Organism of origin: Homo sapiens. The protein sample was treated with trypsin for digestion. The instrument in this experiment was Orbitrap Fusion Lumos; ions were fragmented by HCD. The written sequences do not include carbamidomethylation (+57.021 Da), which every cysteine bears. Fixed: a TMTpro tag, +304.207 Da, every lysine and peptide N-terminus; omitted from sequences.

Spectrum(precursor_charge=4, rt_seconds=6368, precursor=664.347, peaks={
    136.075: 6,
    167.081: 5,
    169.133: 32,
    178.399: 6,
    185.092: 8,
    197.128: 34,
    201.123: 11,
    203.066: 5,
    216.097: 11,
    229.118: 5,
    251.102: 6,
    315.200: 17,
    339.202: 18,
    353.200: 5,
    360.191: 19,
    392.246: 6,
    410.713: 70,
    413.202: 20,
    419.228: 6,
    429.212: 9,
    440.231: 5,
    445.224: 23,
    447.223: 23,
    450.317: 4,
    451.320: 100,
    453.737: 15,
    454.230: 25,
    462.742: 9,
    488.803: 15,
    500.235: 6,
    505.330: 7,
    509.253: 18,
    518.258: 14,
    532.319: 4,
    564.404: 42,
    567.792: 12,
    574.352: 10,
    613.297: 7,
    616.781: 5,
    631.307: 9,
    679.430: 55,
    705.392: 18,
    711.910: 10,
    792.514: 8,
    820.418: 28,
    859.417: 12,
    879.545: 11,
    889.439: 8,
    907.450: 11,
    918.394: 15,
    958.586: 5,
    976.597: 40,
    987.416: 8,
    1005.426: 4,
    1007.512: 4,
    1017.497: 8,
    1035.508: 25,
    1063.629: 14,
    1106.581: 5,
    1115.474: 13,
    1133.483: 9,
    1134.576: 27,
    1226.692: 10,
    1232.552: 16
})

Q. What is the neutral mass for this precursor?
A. 2653.359 Da, obtained as 4 × (m/z − 1.00728).

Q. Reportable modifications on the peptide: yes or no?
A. Reportable modification: yes; phosphorylation on S3.

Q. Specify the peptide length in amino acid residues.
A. Peptide length = 18 residues.

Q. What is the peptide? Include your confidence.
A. SLS[Phospho]MDSQVPVYSPSIDLK
Confidence: 99%
Other candidates: nothing close

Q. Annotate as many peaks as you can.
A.
451.320  y1
564.404  y2
679.430  y3
792.514  y4
879.545  y5
976.597  y6
488.803  y6^2+
1063.629  y7
532.319  y7^2+
1226.692  y8
711.910  y10^2+
392.246  b1
505.330  b2
918.394  b5
1005.426  b6
1133.483  b7
1232.552  b8
958.586  y6-18
574.352  b3-98
705.392  b4-98
820.418  b5-98
907.450  b6-98
987.416  b6-18
1035.508  b7-98
1115.474  b7-18
1134.576  b8-98
167.081  internal-SP-18
169.133  internal-VP-28
185.092  internal-SP
197.128  internal-VP
201.123  internal-SI
203.066  internal-DS
216.097  internal-SQ
229.118  internal-ID
251.102  internal-YS
360.191  internal-PVY
413.202  internal-PSID
447.223  internal-PVYS
631.307  internal-PVYSPS
136.075  imm Y

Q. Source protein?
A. Zinc finger and BTB domain-containing protein 21 (ZBTB21, Q9ULJ3), residues 343 to 360.

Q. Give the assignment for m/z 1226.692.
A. m/z 1226.692 = y8; the last 8 residues (YSPSIDLK), charge 1+.

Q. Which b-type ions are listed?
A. b1, b2, b5, b6, b7 and b8.

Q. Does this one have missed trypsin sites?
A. No missed sites.